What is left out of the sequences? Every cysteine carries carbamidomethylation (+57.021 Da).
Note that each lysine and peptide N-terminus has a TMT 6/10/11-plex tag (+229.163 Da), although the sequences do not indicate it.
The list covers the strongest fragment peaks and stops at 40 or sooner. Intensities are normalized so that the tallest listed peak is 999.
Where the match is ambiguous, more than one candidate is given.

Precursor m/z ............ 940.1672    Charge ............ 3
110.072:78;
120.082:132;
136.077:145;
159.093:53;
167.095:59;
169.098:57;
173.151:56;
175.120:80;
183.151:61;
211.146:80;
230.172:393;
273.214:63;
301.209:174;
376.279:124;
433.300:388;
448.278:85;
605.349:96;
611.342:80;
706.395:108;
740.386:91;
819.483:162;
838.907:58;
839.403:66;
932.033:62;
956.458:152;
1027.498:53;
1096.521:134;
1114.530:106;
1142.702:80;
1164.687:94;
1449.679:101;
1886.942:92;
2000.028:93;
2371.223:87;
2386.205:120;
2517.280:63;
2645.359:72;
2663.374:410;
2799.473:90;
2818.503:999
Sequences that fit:
* AFYETDASLAEINPLILTGDGK with a sodium ion in place of a proton (+21.982 Da) (unlocalised) [0.90]
Protein's organism: Cupriavidus necator
Fragment matches: 2818.503: precursor; 230.172: intact tag; 433.300: y2; 301.209: b1; 819.483: y6; 956.458: b6; 136.077: Imm-Y; 1096.521: b8-H2O; 120.082: Imm-F; 376.279: y1; 2386.205: b20; 706.395: y5; 1114.530: b8; 1449.679: b11; 605.349: y4; 2000.028: b16; 1886.942: b15; 740.386: b4; 2371.223: y20; 448.278: b2; 211.146: PL internal; 611.342: b3; 1142.702: y9; 273.214: a1; 932.033: y16^2; 183.151: PL-CO internal; 1027.498: b7

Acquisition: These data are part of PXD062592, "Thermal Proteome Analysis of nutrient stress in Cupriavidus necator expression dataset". Sampled organism(s): Cupriavidus necator H16. Sample conditions: strain: H16; material: cells. Protease used: trypsin. Run on Q Exactive. Peaks come from MaxQuant's processed lists, in which most multiply charged fragments are given as 1+.